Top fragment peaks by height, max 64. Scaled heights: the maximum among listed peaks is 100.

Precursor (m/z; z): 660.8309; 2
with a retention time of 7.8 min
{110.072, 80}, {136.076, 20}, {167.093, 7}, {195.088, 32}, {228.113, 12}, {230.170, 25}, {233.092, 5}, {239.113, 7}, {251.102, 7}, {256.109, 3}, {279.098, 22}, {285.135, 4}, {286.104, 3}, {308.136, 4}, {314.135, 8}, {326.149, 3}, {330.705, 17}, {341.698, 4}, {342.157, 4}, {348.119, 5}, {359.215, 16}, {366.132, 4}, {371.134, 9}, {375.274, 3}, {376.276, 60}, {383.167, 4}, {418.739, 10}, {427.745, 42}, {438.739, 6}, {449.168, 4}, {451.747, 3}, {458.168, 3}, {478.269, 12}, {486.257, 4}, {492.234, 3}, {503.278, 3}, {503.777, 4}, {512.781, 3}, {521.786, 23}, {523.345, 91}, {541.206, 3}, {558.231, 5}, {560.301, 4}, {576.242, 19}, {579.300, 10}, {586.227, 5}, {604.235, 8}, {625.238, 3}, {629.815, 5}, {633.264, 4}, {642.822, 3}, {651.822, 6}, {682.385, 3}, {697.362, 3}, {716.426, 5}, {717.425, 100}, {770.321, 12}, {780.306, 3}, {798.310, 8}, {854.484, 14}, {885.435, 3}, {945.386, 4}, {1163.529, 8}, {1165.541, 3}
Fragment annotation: 376.276 y1; 523.345 y2; 717.425 y4; 359.215 y4^2; 854.484 y5; 427.745 y5^2; 478.269 y6^2; 521.786 y7^2; 579.300 y8^2; 279.098 b2; 366.132 b3; 604.235 b5; 798.310 b7; 945.386 b8; 512.781 y7-H2O^2; 348.119 b3-H2O; 449.168 b4-H2O; 586.227 b5-H2O; 780.306 b7-H2O; 251.102 a2; 576.242 a5; 770.321 a7; 651.822 prec-H2O^2; 167.093 int HG-CO; 195.088 int HG; 239.113 int TH; 285.135 int HF; 342.157 int GHF; 383.167 int STHG; 110.072 Imm-H; 136.076 Imm-Y; 230.170 tag ion
Best candidate: YDSTHGHFK(+229.16)
Confidence: 99%
PTMs: a TMT 6/10/11-plex tag on K9
Share of listed intensity explained: 80%
Cleavages seen: 7 of 8
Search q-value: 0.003
Protein: Glyceraldehyde-3-phosphate dehydrogenase (GAPDH, P00356)
Residues: 47-55
Order not fixed by the main ion series: G6-H7

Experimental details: Origin (species): Gallus gallus. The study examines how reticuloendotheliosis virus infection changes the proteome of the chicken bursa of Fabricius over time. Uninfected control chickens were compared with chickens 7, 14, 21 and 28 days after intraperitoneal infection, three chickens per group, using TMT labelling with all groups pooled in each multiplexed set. Experimental condition: strain: specific-pathogen-free chicken; material: bursa of Fabricius; fraction: 5. Proteolytic enzyme: trypsin. Instrument and fragmentation method: Q Exactive Plus, HCD.